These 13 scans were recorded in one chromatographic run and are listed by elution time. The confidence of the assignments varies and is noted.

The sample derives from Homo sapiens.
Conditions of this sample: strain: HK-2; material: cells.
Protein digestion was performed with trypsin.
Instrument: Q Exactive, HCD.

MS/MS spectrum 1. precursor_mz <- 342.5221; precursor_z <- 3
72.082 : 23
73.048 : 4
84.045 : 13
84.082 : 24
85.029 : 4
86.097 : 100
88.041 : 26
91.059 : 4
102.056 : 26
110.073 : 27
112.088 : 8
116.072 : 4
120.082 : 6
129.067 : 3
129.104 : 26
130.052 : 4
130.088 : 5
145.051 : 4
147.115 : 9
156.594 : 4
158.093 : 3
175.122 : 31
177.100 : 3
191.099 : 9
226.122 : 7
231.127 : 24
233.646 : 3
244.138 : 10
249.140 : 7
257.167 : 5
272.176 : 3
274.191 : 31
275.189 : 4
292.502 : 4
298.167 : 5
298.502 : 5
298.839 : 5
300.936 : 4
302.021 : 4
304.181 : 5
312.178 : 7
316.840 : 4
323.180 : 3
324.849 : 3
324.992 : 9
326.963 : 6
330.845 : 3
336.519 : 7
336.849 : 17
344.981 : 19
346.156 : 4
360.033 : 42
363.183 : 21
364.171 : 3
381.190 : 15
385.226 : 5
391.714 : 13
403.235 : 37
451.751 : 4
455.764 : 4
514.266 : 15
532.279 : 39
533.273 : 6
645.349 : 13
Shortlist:
1) DKHIEEVR | 99%
Mass error: +13.9 ppm; Backbone bonds with an ion: 7 of 7; Protein match: Stathmin (STMN1, P16949); Organism: Homo sapiens
Peak annotations:
| m/z | ion |
|---|---|
| 72.082 | immonium V |
| 84.045 | immonium E-H2O |
| 84.082 | immonium K-NH3 |
| 86.097 | immonium L/I |
| 88.041 | a1 |
| 102.056 | immonium E |
| 110.073 | immonium H |
| 112.088 | immonium R-NH3 |
| 158.093 | y1-NH3 |
| 175.122 | y1 |
| 191.099 | b3^2 |
| 226.122 | b2-H2O |
| 257.167 | y2-NH3 |
| 274.191 | y2 |
| 323.180 | y5^2 |
| 336.519 | precursor-H2O^3 |
| 336.849 | precursor-NH3^3 |
| 363.183 | b3-H2O |
| 364.171 | b3-NH3 |
| 381.190 | b3 |
| 385.226 | y3-H2O |
| 391.714 | y6^2 |
| 403.235 | y3 |
| 455.764 | y7^2 |
| 514.266 | y4-H2O |
| 532.279 | y4 |
| 645.349 | y5 |

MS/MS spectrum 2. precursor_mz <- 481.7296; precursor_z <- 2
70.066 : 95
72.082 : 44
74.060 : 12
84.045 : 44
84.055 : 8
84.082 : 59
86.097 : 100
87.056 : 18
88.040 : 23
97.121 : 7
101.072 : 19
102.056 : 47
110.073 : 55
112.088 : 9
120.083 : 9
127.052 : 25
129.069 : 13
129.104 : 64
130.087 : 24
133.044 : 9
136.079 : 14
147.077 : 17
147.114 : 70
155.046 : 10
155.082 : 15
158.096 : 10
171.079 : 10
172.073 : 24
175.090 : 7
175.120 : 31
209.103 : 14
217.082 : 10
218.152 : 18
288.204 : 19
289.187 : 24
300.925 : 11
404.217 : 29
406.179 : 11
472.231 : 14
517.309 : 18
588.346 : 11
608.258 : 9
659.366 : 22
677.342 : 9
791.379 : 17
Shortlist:
1) GNNC[Carbamidomethyl]LDAAK | 99%
Mass error: +16.5 ppm; Backbone bonds with an ion: 7 of 8; Protein match: GDNF family receptor alpha-1 (GFRA1, P56159); Organism: Homo sapiens
Peak annotations:
| m/z | ion |
|---|---|
| 84.082 | immonium K-NH3 |
| 86.097 | immonium L/I |
| 87.056 | immonium N |
| 88.040 | immonium D |
| 129.104 | y1-H2O |
| 130.087 | y1-NH3 |
| 133.044 | immonium C(cam) |
| 147.114 | y1 |
| 155.046 | b2-NH3 |
| 172.073 | b2 |
| 218.152 | y2 |
| 289.187 | y3 |
| 404.217 | y4 |
| 517.309 | y5 |
| 677.342 | y6 |
| 791.379 | y7 |

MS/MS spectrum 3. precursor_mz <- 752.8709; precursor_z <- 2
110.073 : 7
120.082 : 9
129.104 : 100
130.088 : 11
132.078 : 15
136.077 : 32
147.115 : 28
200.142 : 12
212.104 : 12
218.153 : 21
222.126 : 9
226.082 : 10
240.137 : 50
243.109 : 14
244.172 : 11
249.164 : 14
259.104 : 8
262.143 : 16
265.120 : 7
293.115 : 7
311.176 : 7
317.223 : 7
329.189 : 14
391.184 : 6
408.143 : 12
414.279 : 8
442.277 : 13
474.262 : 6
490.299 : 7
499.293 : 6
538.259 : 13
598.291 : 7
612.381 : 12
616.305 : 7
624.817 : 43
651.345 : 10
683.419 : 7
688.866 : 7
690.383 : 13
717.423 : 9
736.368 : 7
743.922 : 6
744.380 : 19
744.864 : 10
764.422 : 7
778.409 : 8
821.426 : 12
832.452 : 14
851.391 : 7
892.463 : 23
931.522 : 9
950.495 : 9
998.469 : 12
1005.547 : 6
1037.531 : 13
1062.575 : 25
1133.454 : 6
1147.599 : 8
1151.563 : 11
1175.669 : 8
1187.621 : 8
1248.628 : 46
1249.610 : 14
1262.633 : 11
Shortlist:
1) NQDSEVDGGITLEK | 90%
Mass error: +14.6 ppm; Backbone bonds with an ion: 6 of 13; Protein match: Two pore channel protein 1 (TPCN1, Q9ULQ1); Organism: Homo sapiens
Peak annotations:
| m/z | ion |
|---|---|
| 129.104 | y1-H2O |
| 130.088 | y1-NH3 |
| 147.115 | y1 |
| 226.082 | b2-NH3 |
| 243.109 | b2 |
| 717.423 | y7 |
| 832.452 | y8 |
| 931.522 | y9 |
| 1147.599 | y11 |
| 1262.633 | y12 |
Likely co-fragmented peptide: KAEIGIAMGSGTAVAK (2+, m/z 752.43): b2 200.142, y2 218.153, y3 317.223, b3 329.189, b5 499.293, b6 612.381, b7 683.419, y8 690.383, y9 821.426, y10 892.463, y11 1005.547, y12 1062.575, b13 1187.621

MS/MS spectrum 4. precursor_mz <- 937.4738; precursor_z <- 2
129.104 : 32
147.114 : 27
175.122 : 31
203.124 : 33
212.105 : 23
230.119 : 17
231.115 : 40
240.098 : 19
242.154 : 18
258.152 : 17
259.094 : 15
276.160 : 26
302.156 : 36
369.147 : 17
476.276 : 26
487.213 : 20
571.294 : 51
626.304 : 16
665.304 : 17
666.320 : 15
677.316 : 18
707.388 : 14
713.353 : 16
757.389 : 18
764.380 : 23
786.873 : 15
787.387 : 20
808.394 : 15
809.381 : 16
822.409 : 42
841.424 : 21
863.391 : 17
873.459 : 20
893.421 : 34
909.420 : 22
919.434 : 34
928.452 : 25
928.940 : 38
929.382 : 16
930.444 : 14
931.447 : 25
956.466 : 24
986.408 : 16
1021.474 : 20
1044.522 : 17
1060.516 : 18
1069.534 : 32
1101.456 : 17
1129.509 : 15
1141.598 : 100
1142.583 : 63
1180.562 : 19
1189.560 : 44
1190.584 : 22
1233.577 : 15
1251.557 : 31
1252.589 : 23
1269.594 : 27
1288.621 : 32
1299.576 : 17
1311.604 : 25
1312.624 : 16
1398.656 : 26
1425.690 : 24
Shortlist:
1) MVAFNNQIDHEVTVEK | 99%
Mass error: +15.5 ppm; Backbone bonds with an ion: 10 of 15; Protein match: Midasin (MDN1, Q9NU22); Organism: Homo sapiens
Peak annotations:
| m/z | ion |
|---|---|
| 129.104 | y1-H2O |
| 147.114 | y1 |
| 203.124 | a2 |
| 231.115 | b2 |
| 276.160 | y2 |
| 302.156 | b3 |
| 476.276 | y4 |
| 677.316 | b6 |
| 713.353 | y12^2 |
| 786.873 | y13^2 |
| 822.409 | y14^2 |
| 928.452 | precursor-H2O^2 |
| 928.940 | precursor-NH3^2 |
| 956.466 | y8 |
| 1069.534 | y9 |
| 1180.562 | y10-NH3 |
| 1299.576 | b11 |
| 1398.656 | b12 |
| 1425.690 | y12 |

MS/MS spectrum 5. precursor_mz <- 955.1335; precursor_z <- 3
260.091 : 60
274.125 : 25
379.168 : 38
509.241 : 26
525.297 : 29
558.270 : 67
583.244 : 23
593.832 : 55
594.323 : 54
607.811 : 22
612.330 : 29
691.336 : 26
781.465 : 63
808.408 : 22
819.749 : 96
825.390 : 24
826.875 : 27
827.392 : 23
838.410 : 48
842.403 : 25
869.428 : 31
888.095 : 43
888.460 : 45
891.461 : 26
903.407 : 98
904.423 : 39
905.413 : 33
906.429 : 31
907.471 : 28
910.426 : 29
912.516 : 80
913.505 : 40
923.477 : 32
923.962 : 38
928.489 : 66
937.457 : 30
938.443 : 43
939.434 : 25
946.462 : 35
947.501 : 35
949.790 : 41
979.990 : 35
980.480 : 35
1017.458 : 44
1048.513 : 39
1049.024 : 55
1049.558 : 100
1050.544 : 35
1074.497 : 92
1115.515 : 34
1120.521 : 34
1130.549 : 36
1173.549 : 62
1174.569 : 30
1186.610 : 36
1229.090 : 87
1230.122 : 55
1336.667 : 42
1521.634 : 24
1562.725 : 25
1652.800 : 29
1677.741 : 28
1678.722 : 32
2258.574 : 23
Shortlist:
1) SDGFPTYHLAC[Carbamidomethyl]VVDDHHMGISHVLR | 90%
Mass error: +15.9 ppm; Backbone bonds with an ion: 9 of 24; Protein match: Nondiscriminating glutamyl-tRNA synthetase EARS2, mitochondrial (EARS2, Q5JPH6); Organism: Homo sapiens
Peak annotations:
| m/z | ion |
|---|---|
| 260.091 | b3 |
| 509.241 | internal FPTY |
| 525.297 | y9^2 |
| 781.465 | y7 |
| 912.516 | y8 |
| 979.990 | y17^2 |
| 1048.513 | y18^2 |
| 1049.558 | y9 |
| 1186.610 | y10 |
| 1229.090 | y21^2 |
| 1562.725 | b14 |
| 1677.741 | b15 |

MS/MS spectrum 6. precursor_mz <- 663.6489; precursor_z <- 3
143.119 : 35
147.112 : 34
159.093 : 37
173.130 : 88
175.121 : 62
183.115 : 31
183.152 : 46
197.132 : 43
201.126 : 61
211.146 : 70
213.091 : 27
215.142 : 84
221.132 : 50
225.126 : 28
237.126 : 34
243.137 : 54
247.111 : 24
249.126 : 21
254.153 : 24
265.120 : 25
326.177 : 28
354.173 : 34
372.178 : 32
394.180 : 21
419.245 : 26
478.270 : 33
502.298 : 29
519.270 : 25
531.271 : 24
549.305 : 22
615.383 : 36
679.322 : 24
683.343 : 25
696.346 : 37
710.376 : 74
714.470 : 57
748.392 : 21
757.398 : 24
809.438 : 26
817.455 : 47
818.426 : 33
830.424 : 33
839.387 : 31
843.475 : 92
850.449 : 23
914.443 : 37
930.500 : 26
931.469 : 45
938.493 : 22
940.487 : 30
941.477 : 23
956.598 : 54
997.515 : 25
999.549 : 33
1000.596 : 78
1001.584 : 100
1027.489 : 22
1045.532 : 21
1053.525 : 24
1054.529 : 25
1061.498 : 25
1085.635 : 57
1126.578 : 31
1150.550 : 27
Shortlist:
1) LPC[Carbamidomethyl]PPNC[Carbamidomethyl]PDEVYQLMR | 99%
Mass error: +14.8 ppm; Backbone bonds with an ion: 9 of 15; Protein match: Tyrosine-protein kinase JAK1 (JAK1, P23458); Organism: Homo sapiens
Peak annotations:
| m/z | ion |
|---|---|
| 175.121 | y1 |
| 183.152 | a2 |
| 211.146 | b2 |
| 419.245 | y3 |
| 679.322 | b6 |
| 710.376 | y5 |
| 809.438 | y6 |
| 938.493 | y7 |
| 1053.525 | y8 |
| 1054.529 | y8+i |
| 1150.550 | y9 |

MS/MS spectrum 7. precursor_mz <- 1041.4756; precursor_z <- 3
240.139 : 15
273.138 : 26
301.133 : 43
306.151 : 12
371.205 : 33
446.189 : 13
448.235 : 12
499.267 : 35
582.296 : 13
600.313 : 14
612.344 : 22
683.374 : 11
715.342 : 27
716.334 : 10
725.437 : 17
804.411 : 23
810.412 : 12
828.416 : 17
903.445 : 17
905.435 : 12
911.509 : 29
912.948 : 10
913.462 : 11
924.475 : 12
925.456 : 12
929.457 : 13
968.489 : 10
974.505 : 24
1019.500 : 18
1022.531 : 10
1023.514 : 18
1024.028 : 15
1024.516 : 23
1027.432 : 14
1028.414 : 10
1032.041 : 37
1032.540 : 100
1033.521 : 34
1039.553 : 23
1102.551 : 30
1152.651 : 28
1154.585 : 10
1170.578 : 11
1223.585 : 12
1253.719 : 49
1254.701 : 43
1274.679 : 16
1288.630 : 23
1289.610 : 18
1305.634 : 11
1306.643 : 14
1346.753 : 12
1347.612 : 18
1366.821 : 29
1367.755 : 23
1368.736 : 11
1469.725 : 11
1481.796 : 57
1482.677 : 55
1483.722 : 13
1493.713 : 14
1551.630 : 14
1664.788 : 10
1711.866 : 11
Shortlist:
1) HYYFC[Carbamidomethyl]MMTEAEQDKWQAVLQDC[Carbamidomethyl]IR | 90%
Mass error: +15.8 ppm; Backbone bonds with an ion: 6 of 23; Protein match: Protein Niban 2 (NIBAN2, Q96TA1); Organism: Homo sapiens
Peak annotations:
| m/z | ion |
|---|---|
| 273.138 | a2 |
| 301.133 | b2 |
| 446.189 | b3-H2O |
| 448.235 | y3 |
| 804.411 | y6 |
| 974.505 | y8 |
| 1102.551 | y9 |
| 1288.630 | y10 |
Likely co-fragmented peptide: EKDNIDITLQWLIQHSK (2+, m/z 1041.07): y3 371.205, y5 612.344, y7 911.509, b8 929.457, y9 1152.651

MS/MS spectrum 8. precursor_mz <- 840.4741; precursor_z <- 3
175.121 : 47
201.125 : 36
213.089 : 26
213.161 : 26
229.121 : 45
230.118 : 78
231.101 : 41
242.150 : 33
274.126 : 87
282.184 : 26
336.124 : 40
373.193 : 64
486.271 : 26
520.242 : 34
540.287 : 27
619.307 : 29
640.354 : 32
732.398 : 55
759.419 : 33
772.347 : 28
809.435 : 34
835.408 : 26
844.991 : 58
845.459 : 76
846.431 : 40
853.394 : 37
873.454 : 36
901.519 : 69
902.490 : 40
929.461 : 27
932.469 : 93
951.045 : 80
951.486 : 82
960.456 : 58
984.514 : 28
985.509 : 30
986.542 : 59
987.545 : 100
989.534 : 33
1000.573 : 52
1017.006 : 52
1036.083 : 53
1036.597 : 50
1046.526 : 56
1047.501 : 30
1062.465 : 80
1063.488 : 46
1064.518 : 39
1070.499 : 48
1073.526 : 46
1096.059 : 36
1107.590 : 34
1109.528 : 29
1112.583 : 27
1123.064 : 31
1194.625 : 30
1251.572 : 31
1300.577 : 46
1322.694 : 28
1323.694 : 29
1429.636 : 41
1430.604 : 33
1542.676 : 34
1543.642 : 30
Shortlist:
1) GDYLAVVLATQGHTQVLIHQLSR | 90%
Mass error: +13.8 ppm; Backbone bonds with an ion: 8 of 22; Protein match: Ribosome biogenesis protein BOP1 (BOP1, Q14137); Organism: Homo sapiens
Peak annotations:
| m/z | ion |
|---|---|
| 175.121 | y1 |
| 336.124 | b3 |
| 486.271 | y4-NH3 |
| 520.242 | b5 |
| 619.307 | b6 |
| 640.354 | y5 |
| 809.435 | y14^2 |
| 901.519 | y16^2 |
| 902.490 | b9 |
| 951.045 | y17^2 |
| 1000.573 | y18^2 |
| 1036.083 | y19^2 |

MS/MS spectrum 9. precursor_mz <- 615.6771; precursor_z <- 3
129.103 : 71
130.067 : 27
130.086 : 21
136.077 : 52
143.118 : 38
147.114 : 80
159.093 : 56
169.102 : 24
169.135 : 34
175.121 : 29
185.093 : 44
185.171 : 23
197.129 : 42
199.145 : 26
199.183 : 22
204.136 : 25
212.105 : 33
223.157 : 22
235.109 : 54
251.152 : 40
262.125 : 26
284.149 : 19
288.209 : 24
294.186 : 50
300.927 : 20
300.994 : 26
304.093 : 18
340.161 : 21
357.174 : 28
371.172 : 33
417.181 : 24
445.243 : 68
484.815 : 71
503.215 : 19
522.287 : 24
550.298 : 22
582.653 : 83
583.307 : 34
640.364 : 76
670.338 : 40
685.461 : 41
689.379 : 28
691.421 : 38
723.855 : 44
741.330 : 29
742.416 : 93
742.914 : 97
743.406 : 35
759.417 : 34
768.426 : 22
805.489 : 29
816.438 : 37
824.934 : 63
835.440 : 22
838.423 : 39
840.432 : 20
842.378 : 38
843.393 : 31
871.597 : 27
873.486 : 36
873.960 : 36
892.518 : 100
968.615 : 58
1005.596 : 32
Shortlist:
1) VPNQYTHLSGLLDIFK | 99%
Mass error: +14.2 ppm; Backbone bonds with an ion: 8 of 15; Protein match: Rab3 GTPase-activating protein catalytic subunit (RAB3GAP1, Q15042); Organism: Homo sapiens
Peak annotations:
| m/z | ion |
|---|---|
| 129.103 | y1-H2O |
| 130.086 | y1-NH3 |
| 136.077 | immonium Y |
| 147.114 | y1 |
| 169.135 | a2 |
| 197.129 | b2 |
| 204.136 | y3^2 |
| 294.186 | y2 |
| 340.161 | internal PNQ |
| 522.287 | y4 |
| 550.298 | y14^3 |
| 741.330 | internal PNQYTH |
| 759.417 | y13-NH3^2 |
| 805.489 | y7 |
| 816.438 | y14-NH3^2 |
| 824.934 | y14^2 |
| 892.518 | y8 |
| 1005.596 | y9 |

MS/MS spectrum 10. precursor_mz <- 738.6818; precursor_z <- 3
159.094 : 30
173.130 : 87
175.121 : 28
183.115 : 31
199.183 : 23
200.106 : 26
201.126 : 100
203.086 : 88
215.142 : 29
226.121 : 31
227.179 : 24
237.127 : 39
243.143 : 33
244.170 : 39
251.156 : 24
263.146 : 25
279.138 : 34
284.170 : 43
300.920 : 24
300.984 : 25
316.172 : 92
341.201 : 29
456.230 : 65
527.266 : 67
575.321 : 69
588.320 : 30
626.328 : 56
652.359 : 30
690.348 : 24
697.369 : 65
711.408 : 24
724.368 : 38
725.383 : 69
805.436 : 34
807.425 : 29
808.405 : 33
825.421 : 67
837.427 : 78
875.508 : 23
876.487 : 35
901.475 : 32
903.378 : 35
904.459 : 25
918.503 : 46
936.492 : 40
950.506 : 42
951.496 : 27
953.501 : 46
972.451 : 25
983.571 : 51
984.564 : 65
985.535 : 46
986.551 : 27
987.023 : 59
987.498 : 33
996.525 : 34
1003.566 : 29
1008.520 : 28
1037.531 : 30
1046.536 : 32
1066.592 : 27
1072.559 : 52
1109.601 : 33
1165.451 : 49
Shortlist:
1) SPVEMDEDFDVIFDPYAPK | 90%
Mass error: +16.3 ppm; Backbone bonds with an ion: 6 of 18; Protein match: Supervillin (SVIL, O95425); Organism: Homo sapiens
Peak annotations:
| m/z | ion |
|---|---|
| 244.170 | y2 |
| 575.321 | y5 |
| 690.348 | y6 |
| 837.427 | y7 |
| 950.506 | y8 |
| 1165.451 | b10 |

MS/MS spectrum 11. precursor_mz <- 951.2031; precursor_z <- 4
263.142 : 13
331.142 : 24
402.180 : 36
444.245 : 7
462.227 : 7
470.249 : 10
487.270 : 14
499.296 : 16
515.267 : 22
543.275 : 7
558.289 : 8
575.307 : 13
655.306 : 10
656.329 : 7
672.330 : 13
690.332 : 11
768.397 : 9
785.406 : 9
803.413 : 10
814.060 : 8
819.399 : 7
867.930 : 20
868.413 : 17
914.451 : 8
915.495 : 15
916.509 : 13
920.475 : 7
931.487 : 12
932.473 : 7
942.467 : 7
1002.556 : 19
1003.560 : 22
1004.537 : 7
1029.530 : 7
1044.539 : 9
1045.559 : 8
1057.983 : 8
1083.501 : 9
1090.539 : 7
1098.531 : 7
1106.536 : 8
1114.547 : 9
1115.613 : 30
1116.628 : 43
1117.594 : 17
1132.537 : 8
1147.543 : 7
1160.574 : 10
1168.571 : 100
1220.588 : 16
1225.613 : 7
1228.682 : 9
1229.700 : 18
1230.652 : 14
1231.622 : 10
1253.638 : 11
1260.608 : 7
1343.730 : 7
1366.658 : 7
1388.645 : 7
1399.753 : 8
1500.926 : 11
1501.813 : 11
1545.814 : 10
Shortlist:
1) VLMVEEPSM[Oxidation]NLEWLYGC[Carbamidomethyl]PPPYHTFEEPVYMK | 35%
2) VLM[Oxidation]VEEPSMNLEWLYGC[Carbamidomethyl]PPPYHTFEEPVYMK | 20%
Peak annotations, taking the likeliest candidate:
| m/z | ion |
|---|---|
| 819.399 | y13^2 |
| 867.930 | y14^2 |
| 1057.983 | y17^2 |
| 1388.645 | b12 |
Likely co-fragmented peptide: SGWALPPAPHSYINEWLQIDLGEEK (3+, m/z 950.82): b3 331.142, b4 402.180, y5 575.307, y6 690.332, y7 803.413

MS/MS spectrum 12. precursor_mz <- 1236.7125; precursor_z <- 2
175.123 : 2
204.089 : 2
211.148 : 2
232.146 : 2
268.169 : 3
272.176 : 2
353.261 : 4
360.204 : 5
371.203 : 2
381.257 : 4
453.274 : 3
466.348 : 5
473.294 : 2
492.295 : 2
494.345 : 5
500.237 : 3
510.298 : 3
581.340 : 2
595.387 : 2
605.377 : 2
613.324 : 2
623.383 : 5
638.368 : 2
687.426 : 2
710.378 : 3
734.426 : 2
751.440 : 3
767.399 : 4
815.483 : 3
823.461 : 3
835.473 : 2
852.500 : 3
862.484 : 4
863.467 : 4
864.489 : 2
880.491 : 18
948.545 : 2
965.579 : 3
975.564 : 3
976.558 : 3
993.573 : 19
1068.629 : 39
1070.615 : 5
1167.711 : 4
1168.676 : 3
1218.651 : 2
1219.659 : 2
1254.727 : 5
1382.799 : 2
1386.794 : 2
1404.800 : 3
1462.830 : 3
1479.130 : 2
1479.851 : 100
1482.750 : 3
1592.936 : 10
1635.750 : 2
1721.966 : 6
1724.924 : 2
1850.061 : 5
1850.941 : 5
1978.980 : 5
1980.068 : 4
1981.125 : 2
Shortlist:
1) LGPLLEQEIPQSVPGVQTLLGAGR | 90%
Mass error: +14.4 ppm; Backbone bonds with an ion: 17 of 23; Protein match: PH-interacting protein (PHIP, Q8WWQ0); Organism: Homo sapiens
Peak annotations:
| m/z | ion |
|---|---|
| 175.123 | y1 |
| 211.148 | internal PL |
| 232.146 | y2 |
| 268.169 | b3 |
| 353.261 | a4 |
| 360.204 | y4 |
| 381.257 | b4 |
| 453.274 | internal PLLE |
| 466.348 | a5 |
| 473.294 | y5 |
| 494.345 | b5 |
| 581.340 | internal PLLEQ |
| 595.387 | a6 |
| 605.377 | b6-H2O |
| 623.383 | b6 |
| 687.426 | y7 |
| 710.378 | internal PLLEQE |
| 734.426 | b7-NH3 |
| 751.440 | b7 |
| 815.483 | y8 |
| 852.500 | y17-H2O^2 |
| 862.484 | b8-H2O |
| 863.467 | b8-NH3 |
| 880.491 | b8 |
| 965.579 | a9 |
| 975.564 | b9-H2O |
| 976.558 | b9-NH3 |
| 993.573 | b9 |
| 1068.629 | y11 |
| 1167.711 | y12 |
| 1254.727 | y13 |
| 1382.799 | y14 |
| 1386.794 | b13-H2O |
| 1404.800 | b13 |
| 1462.830 | y15-NH3 |
| 1479.851 | y15 |
| 1592.936 | y16 |
| 1721.966 | y17 |
| 1850.061 | y18 |

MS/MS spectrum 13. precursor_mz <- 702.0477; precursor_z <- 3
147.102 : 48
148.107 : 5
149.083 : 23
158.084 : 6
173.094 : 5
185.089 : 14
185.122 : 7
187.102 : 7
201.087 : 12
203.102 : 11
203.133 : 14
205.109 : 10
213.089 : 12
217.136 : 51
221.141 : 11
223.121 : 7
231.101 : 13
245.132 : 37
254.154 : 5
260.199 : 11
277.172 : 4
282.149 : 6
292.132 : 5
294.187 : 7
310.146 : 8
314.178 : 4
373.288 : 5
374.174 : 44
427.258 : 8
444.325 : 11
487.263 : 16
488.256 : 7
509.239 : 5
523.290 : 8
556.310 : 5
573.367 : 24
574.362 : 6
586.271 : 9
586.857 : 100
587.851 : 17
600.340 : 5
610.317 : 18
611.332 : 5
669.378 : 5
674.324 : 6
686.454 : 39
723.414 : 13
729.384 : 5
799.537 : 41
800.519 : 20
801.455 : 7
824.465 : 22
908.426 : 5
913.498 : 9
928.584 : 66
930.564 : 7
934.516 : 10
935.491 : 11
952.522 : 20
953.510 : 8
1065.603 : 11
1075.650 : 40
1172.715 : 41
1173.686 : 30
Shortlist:
1) EAVSSAFFSLLQTLSTQFK | 90%
Mass error: +15.4 ppm; Backbone bonds with an ion: 8 of 18; Protein match: Myb-binding protein 1A (MYBBP1A, Q9BQG0); Organism: Homo sapiens
Peak annotations:
| m/z | ion |
|---|---|
| 173.094 | a2 |
| 201.087 | b2 |
| 282.149 | b3-H2O |
| 294.187 | y2 |
| 523.290 | y4 |
| 610.317 | y5 |
| 674.324 | b7-H2O |
| 723.414 | y6 |
| 824.465 | y7 |
| 908.426 | b9-H2O |
| 934.516 | y8-H2O |
| 935.491 | y8-NH3 |
| 952.522 | y8 |
| 1065.603 | y9 |
Likely co-fragmented peptide: ETPFELIEALLK (2+, m/z 701.91): b2 231.101, y2 260.199, y3 373.288, y4 444.325, y5 573.367, y6 686.454, y7 799.537, y8 928.584, y9 1075.650